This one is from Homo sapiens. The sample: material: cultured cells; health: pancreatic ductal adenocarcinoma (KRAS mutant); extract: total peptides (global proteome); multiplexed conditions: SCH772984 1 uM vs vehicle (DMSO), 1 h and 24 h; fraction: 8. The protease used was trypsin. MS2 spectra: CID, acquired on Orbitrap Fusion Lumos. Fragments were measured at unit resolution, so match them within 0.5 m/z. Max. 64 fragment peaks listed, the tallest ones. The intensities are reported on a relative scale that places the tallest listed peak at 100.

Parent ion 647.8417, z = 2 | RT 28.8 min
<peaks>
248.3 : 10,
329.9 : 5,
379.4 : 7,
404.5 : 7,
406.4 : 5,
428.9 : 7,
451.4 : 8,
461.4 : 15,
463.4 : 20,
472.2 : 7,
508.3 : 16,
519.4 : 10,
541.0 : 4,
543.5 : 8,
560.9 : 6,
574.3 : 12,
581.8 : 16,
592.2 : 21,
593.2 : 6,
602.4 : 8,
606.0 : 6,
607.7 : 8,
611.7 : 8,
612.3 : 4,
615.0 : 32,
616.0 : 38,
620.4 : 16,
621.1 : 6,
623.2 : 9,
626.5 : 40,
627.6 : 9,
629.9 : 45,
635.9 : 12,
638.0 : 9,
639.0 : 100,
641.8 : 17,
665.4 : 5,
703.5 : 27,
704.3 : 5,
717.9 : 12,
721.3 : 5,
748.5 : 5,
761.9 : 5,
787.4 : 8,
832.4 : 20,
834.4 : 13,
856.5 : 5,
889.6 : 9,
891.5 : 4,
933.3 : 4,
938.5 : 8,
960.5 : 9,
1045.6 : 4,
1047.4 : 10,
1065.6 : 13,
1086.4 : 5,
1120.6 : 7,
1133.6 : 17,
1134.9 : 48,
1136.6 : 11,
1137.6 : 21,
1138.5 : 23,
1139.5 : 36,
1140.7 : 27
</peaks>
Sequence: (+304.21)-GVLEEQC(+57.02)R, probability 99%
Molecular formula: C47[13C]7H92N14[15N]2O18S; Bond coverage: 7 of 7; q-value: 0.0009; Protein match: Probable inactive tRNA-specific adenosine deaminase-like protein 3 (ADAT3, Q96EY9); Position in protein: 338-345; Residues the ladder does not order: none
Peaks accounted for:
592.2: y4
721.3: y5 +E
834.4: y6 +L
933.3: y7 +V
461.4: b2 +(+304.21)-GV
574.3: b3 +L
703.5: b4 +E
832.4: b5 +E
960.5: b6 +Q
1120.6: b7 +C(+57.02)
639.0: p-H2O^2
593.2: y4 iso1